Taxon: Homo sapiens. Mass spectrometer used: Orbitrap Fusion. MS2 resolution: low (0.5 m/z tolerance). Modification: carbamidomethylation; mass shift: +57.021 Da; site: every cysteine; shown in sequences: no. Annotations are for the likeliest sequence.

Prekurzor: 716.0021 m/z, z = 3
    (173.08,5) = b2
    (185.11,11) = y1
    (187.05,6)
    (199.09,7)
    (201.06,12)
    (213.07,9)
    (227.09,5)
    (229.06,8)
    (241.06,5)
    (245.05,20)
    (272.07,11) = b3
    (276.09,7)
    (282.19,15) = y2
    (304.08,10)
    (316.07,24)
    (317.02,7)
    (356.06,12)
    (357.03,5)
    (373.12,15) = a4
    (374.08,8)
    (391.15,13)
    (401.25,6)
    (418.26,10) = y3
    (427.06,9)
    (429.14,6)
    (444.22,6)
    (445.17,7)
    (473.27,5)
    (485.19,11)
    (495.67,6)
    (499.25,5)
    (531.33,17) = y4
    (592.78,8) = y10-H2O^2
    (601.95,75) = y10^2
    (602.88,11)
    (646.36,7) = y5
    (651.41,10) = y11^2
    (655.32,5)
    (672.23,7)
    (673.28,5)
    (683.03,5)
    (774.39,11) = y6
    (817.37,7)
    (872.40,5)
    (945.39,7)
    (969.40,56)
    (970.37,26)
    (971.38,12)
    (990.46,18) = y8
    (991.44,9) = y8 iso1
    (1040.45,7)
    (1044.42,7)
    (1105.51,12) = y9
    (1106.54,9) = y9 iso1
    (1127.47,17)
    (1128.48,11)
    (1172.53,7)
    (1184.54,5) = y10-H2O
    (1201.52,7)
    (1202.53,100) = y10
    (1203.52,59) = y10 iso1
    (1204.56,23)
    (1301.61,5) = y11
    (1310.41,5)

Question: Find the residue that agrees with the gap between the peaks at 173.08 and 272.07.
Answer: Gap: 98.99 | Match: valine (V) | Residue mass: 99.07

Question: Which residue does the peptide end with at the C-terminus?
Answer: R, that is, arginine.

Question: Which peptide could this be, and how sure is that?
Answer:
1. GDVEEDEAVPDSEQDIK[+8.0142]PR[+10.0083] [0.99]